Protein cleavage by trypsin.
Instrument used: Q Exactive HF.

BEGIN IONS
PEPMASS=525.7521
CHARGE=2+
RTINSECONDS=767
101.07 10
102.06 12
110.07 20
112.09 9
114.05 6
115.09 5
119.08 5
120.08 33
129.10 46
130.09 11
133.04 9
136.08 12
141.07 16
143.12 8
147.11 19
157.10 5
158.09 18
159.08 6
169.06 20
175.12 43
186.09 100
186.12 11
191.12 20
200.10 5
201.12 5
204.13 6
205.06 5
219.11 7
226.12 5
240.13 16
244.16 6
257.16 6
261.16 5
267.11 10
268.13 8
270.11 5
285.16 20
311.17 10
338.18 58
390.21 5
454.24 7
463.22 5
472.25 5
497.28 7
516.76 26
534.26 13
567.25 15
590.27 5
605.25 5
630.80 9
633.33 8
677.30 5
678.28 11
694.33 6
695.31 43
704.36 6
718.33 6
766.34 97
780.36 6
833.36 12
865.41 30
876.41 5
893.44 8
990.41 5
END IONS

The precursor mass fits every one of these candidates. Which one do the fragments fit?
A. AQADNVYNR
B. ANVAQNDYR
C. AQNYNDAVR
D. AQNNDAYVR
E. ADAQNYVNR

ANVAQNDYR, option B.

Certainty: 99%
Peak identities:
101.07 immonium Q
112.09 immonium R-NH3
136.08 immonium Y
158.09 a2
169.06 b2-NH3
175.12 y1
186.09 b2
200.10 int. AQ
257.16 a3
268.13 b3-NH3
285.16 b3
338.18 y2
567.25 y4
677.30 y5-H2O
678.28 y5-NH3
695.31 y5
766.34 y6
865.41 y7